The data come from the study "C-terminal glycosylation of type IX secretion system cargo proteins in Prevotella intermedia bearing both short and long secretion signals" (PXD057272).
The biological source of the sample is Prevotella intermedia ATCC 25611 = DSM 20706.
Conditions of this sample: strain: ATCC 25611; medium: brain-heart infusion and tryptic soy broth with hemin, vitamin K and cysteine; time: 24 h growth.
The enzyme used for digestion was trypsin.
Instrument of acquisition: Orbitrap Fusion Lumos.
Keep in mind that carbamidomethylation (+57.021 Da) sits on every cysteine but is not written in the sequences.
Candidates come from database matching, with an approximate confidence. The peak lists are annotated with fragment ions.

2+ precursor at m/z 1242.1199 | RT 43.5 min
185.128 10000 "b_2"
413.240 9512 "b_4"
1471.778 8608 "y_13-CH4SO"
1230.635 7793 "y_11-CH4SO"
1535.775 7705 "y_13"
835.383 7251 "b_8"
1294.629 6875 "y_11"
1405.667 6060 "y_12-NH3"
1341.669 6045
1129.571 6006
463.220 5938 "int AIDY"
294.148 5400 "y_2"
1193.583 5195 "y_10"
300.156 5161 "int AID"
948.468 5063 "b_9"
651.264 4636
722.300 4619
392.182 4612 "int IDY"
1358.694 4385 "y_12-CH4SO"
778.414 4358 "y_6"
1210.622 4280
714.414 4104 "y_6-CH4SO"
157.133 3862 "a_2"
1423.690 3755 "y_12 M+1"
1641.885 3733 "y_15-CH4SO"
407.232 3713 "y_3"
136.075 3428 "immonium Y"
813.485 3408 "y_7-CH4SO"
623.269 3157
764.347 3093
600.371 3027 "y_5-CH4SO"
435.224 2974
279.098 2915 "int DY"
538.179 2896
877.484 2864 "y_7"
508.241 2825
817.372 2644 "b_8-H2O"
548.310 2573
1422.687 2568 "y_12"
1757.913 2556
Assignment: LAIDYSDGIIQTSNDVNKELM[Oxidation]K (almost certain)
Modifications: oxidation on M21 | Chemical formula: C106H175N27O39S | Monoisotopic mass: 2482.2261 Da | Share of listed intensity explained: 76% | Backbone bonds with an ion: 11 of 21 | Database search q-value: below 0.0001 | Neutral mass: 2482.225 Da | Order taken from the database: L1-A2, I3-D4, Y5-G8, S13-D15, N17-E19, M21-K22